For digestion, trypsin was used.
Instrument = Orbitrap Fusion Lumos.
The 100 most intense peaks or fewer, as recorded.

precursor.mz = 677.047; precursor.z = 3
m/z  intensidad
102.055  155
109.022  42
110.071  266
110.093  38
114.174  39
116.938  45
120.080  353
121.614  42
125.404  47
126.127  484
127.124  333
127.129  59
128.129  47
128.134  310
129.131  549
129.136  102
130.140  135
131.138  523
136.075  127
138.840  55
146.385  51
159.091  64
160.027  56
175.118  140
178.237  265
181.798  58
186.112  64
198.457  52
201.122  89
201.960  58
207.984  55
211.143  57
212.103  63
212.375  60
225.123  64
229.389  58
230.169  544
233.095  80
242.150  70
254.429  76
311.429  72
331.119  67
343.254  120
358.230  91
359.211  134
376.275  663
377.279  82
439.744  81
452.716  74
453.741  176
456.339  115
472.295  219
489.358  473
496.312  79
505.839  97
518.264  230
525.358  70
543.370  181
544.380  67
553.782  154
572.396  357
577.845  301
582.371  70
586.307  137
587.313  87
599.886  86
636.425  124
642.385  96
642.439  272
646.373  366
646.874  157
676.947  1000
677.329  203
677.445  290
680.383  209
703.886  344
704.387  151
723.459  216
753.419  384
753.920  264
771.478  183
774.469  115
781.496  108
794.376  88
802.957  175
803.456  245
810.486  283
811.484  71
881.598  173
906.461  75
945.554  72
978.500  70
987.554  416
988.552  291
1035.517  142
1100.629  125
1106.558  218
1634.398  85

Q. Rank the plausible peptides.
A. {"IQARPNPEEALSSFLK[+229.1629]": "99%"}

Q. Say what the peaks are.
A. 376.28 y1, 129.13 tag reporter, 230.17 intact tag, 131.14 tag reporter, 126.13 tag reporter, 489.36 y2, 120.08 imm F, 127.12 tag reporter, 128.13 tag reporter, 810.49 y5, 518.26 b9^2, 1106.56 b10, 723.46 y4, 680.38 b6, 453.74 b8^2, 102.06 imm E, 553.78 b10^2, 1035.52 b9, 130.14 tag reporter, 636.43 y3, 129.14 tag reporter, 377.28 y1 13C, 811.48 y5 13C, 242.15 b2, 225.12 b2-NH3, 127.13 tag reporter, 128.13 tag reporter

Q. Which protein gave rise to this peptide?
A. Dehydrogenase/reductase SDR family member 6 (BDH2, A0ABI8A0G2), residues 190 to 205.

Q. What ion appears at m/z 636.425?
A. The ion observed at m/z 636.425 is y3. It represents the last 3 residues (FLK), charge 1+.

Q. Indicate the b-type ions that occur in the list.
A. b2, b6, b8, b9 and b10.

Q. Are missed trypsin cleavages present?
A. No site was missed.